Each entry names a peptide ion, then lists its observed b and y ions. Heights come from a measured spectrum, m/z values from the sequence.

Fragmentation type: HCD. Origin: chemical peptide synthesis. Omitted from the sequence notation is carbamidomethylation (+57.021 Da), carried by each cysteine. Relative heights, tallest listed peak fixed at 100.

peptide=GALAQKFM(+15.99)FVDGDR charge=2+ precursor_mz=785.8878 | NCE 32
129.066=3 = b2+, 175.119=45 = y1+, 242.150=88 = b3+, 313.187=60 = b4+, 347.167=100 = y3+, 441.246=14 = b5+, 462.194=22 = y4+, 561.263=17 = y5+
565.769=25 = y9++, 569.341=3 = b6+, 629.798=9 = y10++, 665.316=21 = y11++, 708.331=34 = y6+, 716.409=19 = b7+, 721.858=16 = y12++, 855.367=25 = y7+
863.444=2 = b8+, 1002.435=65 = y8+, 1010.513=3 = b9+, 1130.530=35 = y9+, 1224.608=6 = b11+, 1258.589=18 = y10+, 1329.626=9 = y11+

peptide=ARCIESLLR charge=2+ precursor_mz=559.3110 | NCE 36
175.119=100 = y1+, 228.146=14 = b2+, 288.203=8 = y2+, 359.171=6 = b6++, 388.176=5 = b3+, 401.287=5 = y3+, 445.742=2 = y7++, 488.319=41 = y4+
501.260=5 = b4+, 523.792=5 = y8++, 617.362=45 = y5+, 630.303=28 = b5+, 717.335=39 = b6+, 730.446=32 = y6+, 830.419=53 = b7+, 890.476=65 = y7+
943.503=22 = b8+

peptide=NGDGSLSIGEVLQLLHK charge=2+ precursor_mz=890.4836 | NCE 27
147.113=5 = y1+, 172.072=7 = b2+, 284.172=26 = y2+, 287.099=6 = b3+, 344.120=5 = b4+, 397.256=16 = y3+, 431.152=11 = b5+, 510.340=16 = y4+
544.236=8 = b6+, 618.869=4 = y11++, 631.268=10 = b7+, 638.398=14 = y5+, 675.411=4 = y12++, 718.927=5 = y13++, 744.352=6 = b8+, 747.438=24 = y14++
751.482=20 = y6+, 801.374=2 = b9+, 804.951=10 = y15++, 817.431=6 = b16++, 833.462=12 = y16++, 850.551=15 = y7+, 930.416=5 = b10+, 979.594=12 = y8+
1029.485=4 = b11+, 1036.615=100 = y9+, 1142.569=2 = b12+, 1149.699=34 = y10+, 1236.731=63 = y11+, 1270.627=3 = b13+, 1349.815=18 = y12+, 1383.711=3 = b14+
1436.847=4 = y13+, 1493.869=7 = y14+, 1496.796=4 = b15+, 1633.854=1 = b16+

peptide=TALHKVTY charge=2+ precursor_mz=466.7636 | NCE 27
173.092=77 = b2+, 182.081=53 = y1+, 283.129=54 = y2+, 286.176=9 = b3+, 324.179=35 = y5++, 325.703=6 = b6++, 376.227=33 = b7++, 380.721=100 = y6++
382.197=2 = y3+, 416.240=46 = y7++, 423.235=18 = b4+, 510.292=36 = y4+, 551.330=24 = b5+, 647.351=85 = y5+, 650.398=47 = b6+, 751.446=24 = b7+
760.435=43 = y6+, 831.472=4 = y7+

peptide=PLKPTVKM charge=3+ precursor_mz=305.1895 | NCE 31
150.058=52 = y1+, 170.123=5 = b3++, 211.144=39 = b2+, 239.638=4 = y4++, 278.153=100 = y2+, 288.165=18 = y5++, 339.239=18 = b3+, 352.212=8 = y6++
377.222=23 = y3+, 478.269=22 = y4+, 537.340=6 = b5+, 575.322=78 = y5+, 636.408=4 = b6+

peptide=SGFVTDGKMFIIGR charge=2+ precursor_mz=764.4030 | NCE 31
175.119=13 = y1+, 232.140=21 = y2+, 292.129=100 = b3+, 345.224=20 = y3+, 458.309=13 = y4+, 569.308=42 = y10++, 605.377=19 = y5+, 607.272=9 = b6+
618.842=36 = y11++, 692.376=23 = y12++, 720.887=13 = y13++, 736.417=41 = y6+, 921.534=63 = y8+, 1036.561=49 = y9+, 1137.609=96 = y10+, 1236.677=19 = y11+

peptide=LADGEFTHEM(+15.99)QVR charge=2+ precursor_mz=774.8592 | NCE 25
175.119=18 = y1+, 185.128=5 = b2+, 274.187=3 = y2+, 300.155=8 = b3+, 402.246=4 = y3+, 486.219=12 = b5+, 532.253=14 = y8++, 549.281=8 = y4+
596.774=10 = y9++, 625.285=100 = y10++, 633.288=8 = b6+, 678.324=26 = y5+, 682.799=74 = y11++, 718.317=32 = y12++, 734.336=15 = b7+, 815.383=45 = y6+
871.394=13 = b8+, 916.431=39 = y7+, 1000.437=13 = b9+, 1063.499=36 = y8+, 1147.472=4 = b10+, 1192.542=4 = y9+, 1249.563=5 = y10+, 1275.531=3 = b11+
1364.590=11 = y11+, 1374.599=11 = b12+

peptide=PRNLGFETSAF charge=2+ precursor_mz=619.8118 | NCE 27
166.086=100 = y1+, 237.123=49 = y2+, 343.193=11 = b6++, 407.714=35 = b7++, 425.203=7 = y4+, 458.238=43 = b8++, 481.288=15 = b4+, 501.754=39 = b9++
537.272=21 = b10++, 538.310=18 = b5+, 685.378=36 = b6+, 814.421=76 = b7+, 915.468=33 = b8+, 1002.500=43 = b9+, 1073.537=62 = b10+

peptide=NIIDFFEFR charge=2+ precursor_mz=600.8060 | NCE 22
175.119=1 = y1+, 228.134=63 = b2+, 322.187=3 = y2+, 341.218=15 = b3+, 451.230=4 = y3+, 456.245=5 = b4+, 487.243=4 = y7++, 543.785=2 = y8++
598.298=11 = y4+, 603.314=2 = b5+, 745.367=12 = y5+, 860.394=47 = y6+, 973.478=100 = y7+